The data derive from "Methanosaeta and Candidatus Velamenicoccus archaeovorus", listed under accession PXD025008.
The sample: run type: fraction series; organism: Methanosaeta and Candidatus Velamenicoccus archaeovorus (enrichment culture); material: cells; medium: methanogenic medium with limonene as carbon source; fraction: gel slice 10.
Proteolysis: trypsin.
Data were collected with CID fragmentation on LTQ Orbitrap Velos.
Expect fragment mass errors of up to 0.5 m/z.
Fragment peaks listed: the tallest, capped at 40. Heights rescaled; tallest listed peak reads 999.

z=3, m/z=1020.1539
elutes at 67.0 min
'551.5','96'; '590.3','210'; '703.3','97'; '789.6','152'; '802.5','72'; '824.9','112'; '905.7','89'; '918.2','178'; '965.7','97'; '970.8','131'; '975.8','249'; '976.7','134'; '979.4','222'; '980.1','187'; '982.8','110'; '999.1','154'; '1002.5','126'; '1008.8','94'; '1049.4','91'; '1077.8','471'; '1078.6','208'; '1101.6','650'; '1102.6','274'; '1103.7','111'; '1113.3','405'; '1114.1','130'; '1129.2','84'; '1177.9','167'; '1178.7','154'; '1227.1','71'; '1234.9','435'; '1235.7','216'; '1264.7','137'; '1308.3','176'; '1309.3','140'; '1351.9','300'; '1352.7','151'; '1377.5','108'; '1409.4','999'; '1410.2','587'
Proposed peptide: IQDSFNEAGFDWAGQKYPAMVLPGM(ox)AAK
Confidence: 0.98
Next best: none
Modifications: oxidation on M25
Calculated mass: 3057.4365 Da
Mass error: +1.1 ppm
Backbone bonds with an ion: 16 of 27
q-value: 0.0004
Measured neutral mass: 3057.440 Da
Residues whose order the peaks leave open: F5-N6, W12-A13, G14-K16, P18-M20, P23-K28
Marked peaks: 590.3 (y6), 703.3 (y7), 802.5 (y8), 1101.6 (y11), 551.5 (y11^2), 1264.7 (y12), 789.6 (y15^2), 918.2 (y17^2), 975.8 (y18^2), 1049.4 (y19^2), 1077.8 (y20^2), 1113.3 (y21^2), 1177.9 (y22^2), 1308.3 (y24^2), 1351.9 (y25^2), 1409.4 (y26^2), 982.8 (y27^3), 979.4 (b17^2), 1129.2 (b20^2), 824.9 (y16^2 or b15-H2O^2), 1234.9 (y23^2 or b22^2), 1102.6 (y11 isotope)